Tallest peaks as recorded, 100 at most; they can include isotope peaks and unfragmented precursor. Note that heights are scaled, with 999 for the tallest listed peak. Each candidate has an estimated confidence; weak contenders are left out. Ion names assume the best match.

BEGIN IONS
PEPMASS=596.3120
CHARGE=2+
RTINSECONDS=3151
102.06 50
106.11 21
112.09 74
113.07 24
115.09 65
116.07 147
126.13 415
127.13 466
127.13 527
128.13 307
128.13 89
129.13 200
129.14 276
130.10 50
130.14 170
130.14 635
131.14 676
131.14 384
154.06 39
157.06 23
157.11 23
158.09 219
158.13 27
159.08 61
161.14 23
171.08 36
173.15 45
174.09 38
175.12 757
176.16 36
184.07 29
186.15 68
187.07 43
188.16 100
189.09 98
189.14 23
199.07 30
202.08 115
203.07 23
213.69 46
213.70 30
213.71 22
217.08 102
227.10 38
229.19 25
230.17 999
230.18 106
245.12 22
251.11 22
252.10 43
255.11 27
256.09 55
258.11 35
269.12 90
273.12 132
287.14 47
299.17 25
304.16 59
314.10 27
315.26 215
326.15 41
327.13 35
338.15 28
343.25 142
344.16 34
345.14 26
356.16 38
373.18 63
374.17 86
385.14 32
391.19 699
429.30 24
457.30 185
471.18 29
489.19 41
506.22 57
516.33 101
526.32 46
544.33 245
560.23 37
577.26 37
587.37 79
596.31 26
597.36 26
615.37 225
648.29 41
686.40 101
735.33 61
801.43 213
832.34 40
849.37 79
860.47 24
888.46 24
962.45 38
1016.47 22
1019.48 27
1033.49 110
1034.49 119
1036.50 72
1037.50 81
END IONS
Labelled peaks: 102.06 -> immonium E; 112.09 -> immonium R-NH3; 126.13 -> tag reporter; 127.13 -> tag reporter; 127.13 -> tag reporter; 128.13 -> tag reporter; 128.13 -> tag reporter; 129.13 -> tag reporter; 129.14 -> tag reporter; 130.14 -> tag reporter; 130.14 -> tag reporter; 131.14 -> tag reporter; 131.14 -> tag reporter; 157.11 -> y1-H2O; 158.09 -> y1-NH3; 159.08 -> int. SA; 174.09 -> int. NS-CO; 175.12 -> y1; 184.07 -> int. NS-H2O; 187.07 -> int. AD; 189.09 -> int. SE-CO; 199.07 -> int. SE-H2O; 202.08 -> int. NS; 203.07 -> int. DS; 217.08 -> int. SE; 230.17 -> tag ion; 255.11 -> int. NSA-H2O; 258.11 -> int. AAD; 273.12 -> int. NSA; 287.14 -> y2-NH3; 304.16 -> y2; 315.26 -> a1; 343.25 -> b1; 344.16 -> int. NSAA; 345.14 -> int. SAAD; 373.18 -> y3-H2O; 374.17 -> y3-NH3; 391.19 -> y3; 429.30 -> a2; 457.30 -> b2; 489.19 -> y4-NH3; 506.22 -> y4; 516.33 -> a3; 526.32 -> b3-H2O; 544.33 -> b3; 560.23 -> y5-NH3; 577.26 -> y5; 587.37 -> a4; 596.31 -> prec(2+); 615.37 -> b4; 648.29 -> y6; 686.40 -> b5; 735.33 -> y7; 801.43 -> b6; 832.34 -> y8-NH3; 849.37 -> y8; 860.47 -> a7; 888.46 -> b7
Proposed peptide: [TMT6plex]-INSAADSER [secure, 99%]
Modifications: a TMT 6/10/11-plex tag on the N-terminus; Molecular formula: C45[13C]4H83N14[15N]O19; Calculated monoisotopic mass: 1190.6094 Da; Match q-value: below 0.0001; Organism: Drosophila melanogaster; Residues whose order the peaks leave open: none

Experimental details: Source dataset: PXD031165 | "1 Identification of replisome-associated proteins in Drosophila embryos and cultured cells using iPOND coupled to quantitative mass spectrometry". Sample source (organism): Drosophila melanogaster. The digestion used trypsin. Precursors were fragmented using HCD.